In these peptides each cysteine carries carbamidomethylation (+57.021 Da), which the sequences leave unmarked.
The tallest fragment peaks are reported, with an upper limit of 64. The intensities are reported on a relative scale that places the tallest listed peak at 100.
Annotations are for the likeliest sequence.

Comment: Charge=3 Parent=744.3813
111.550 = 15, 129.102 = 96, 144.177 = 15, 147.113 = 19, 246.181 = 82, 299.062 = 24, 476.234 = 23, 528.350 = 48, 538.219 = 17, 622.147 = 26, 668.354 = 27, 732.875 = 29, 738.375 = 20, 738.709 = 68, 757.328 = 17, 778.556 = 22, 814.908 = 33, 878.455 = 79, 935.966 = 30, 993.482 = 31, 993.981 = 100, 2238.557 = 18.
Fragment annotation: 147.113 y1, 246.181 y2, 476.234 y4, 668.354 b12++, 732.875 b13++, 878.455 b15++, 935.966 b16++, 993.482 b17++, 129.102 y1-H2O, 738.375 p-H2O+++, 738.709 p-NH3+++
Interpretation: RSPSRPLPEVTDEYKN[Deamidated]DVK [90%]
Modifications: deamidation on N16
Elemental formula: C96H155N27O34
Theoretical neutral mass: 2230.1230 Da
Mass error: -0.4 ppm
Explained intensity: 60%
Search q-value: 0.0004
Source protein: Lupus La protein homolog (Ssb, P32067)
Residues: 91-109
Measured neutral mass: 2230.122 Da
Stretches of unproven order: R1-D12, Y14-K15

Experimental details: The specimen is from Mus musculus. The sample: strain: mHippoE-2; material: hippocampal cell line lysate; extract: RNA pulldown, streptavidin-agarose, biotin elution. The peptides come from proteins digested with trypsin. The data come from Q Exactive HF.